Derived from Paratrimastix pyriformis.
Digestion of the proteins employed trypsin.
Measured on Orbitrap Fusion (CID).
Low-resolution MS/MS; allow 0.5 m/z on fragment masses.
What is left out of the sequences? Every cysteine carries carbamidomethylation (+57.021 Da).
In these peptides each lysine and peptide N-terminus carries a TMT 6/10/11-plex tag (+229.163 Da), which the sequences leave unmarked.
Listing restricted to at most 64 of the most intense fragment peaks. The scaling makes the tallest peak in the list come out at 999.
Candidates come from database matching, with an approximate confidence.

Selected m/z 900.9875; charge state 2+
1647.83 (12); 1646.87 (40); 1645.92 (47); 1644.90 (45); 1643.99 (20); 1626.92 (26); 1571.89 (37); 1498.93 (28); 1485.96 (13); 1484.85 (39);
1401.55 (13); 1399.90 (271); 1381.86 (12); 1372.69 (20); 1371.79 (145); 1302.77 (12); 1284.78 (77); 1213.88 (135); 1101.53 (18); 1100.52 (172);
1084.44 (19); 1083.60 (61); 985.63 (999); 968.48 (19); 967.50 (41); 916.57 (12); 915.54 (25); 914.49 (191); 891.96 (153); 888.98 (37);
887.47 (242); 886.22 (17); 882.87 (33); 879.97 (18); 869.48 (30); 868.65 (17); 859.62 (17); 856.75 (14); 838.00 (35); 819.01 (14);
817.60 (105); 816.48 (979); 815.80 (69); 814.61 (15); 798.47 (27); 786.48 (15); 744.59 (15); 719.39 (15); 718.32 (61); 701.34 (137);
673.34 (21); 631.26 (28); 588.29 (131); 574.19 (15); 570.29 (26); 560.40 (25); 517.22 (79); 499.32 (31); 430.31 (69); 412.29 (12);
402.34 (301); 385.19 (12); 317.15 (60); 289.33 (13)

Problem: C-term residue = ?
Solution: That is arginine (R).

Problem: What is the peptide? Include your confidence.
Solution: SISALDAPVSGGDVGAR
Certainty: secure, 99%

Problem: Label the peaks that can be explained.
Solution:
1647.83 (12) unassigned; 1646.87 (40) unassigned; 1645.92 (47) unassigned; 1644.90 (45) unassigned; 1643.99 (20) unassigned; 1626.92 (26) b(16); 1571.89 (37) unassigned; 1498.93 (28) b(14); 1485.96 (13) y(16) 13C; 1484.85 (39) y(16);
1401.55 (13) unassigned; 1399.90 (271) b(13); 1381.86 (12) unassigned; 1372.69 (20) y(15) 13C; 1371.79 (145) y(15); 1302.77 (12) unassigned; 1284.78 (77) unassigned; 1213.88 (135) y(13); 1101.53 (18) y(12) 13C; 1100.52 (172) y(12);
1084.44 (19) unassigned; 1083.60 (61) unassigned; 985.63 (999) y(11); 968.48 (19) unassigned; 967.50 (41) unassigned; 916.57 (12) unassigned; 915.54 (25) y(10) 13C; 914.49 (191) y(10); 891.96 (153) precursor-H2O++; 888.98 (37) unassigned;
887.47 (242) b(7); 886.22 (17) unassigned; 882.87 (33) unassigned; 879.97 (18) unassigned; 869.48 (30) b(7)-H2O; 868.65 (17) unassigned; 859.62 (17) unassigned; 856.75 (14) unassigned; 838.00 (35) unassigned; 819.01 (14) unassigned;
817.60 (105) unassigned; 816.48 (979) b(6); 815.80 (69) unassigned; 814.61 (15) unassigned; 798.47 (27) b(6)-H2O; 786.48 (15) unassigned; 744.59 (15) unassigned; 719.39 (15) y(8) 13C; 718.32 (61) y(8); 701.34 (137) b(5) or y(8)-NH3;
673.34 (21) a(5); 631.26 (28) y(7); 588.29 (131) b(4); 574.19 (15) unassigned; 570.29 (26) b(4)-H2O; 560.40 (25) a(4); 517.22 (79) unassigned; 499.32 (31) unassigned; 430.31 (69) b(2); 412.29 (12) unassigned;
402.34 (301) y(4) or a(2); 385.19 (12) unassigned; 317.15 (60) b(1); 289.33 (13) unassigned

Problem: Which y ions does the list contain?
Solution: y7, y8, y10, y11, y12, y13, y15 and y16.

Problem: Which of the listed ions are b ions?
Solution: b1, b2, b4, b6, b7, b13, b14 and b16.

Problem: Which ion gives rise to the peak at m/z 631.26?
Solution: It is y(7) at m/z 631.26: the last 7 residues (GGDVGAR), charge 1+.